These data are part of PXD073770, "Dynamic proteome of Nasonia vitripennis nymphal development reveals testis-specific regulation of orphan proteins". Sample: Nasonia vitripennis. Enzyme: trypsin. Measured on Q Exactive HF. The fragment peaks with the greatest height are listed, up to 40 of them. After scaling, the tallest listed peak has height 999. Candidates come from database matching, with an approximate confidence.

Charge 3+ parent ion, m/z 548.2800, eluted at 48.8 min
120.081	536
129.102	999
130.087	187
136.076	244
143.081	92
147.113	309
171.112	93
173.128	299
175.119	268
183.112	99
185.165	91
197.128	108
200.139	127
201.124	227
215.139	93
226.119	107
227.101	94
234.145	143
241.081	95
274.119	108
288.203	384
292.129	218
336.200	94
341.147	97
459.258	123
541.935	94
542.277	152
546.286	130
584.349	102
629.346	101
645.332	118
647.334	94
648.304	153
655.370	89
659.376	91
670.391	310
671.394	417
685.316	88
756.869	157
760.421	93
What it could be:
- QEQGGEVEAAIKDIR, 60%
- PSNFSIGRHPHHTR, 5%
The fragments do not clearly separate these candidates.
Neutral mass: 1641.818 Da
Peak assignments for the first candidate: y2 at 288.20; y1 at 175.12; prec-18^3+ at 542.28; y12^2+ at 629.35; b2-17 at 241.08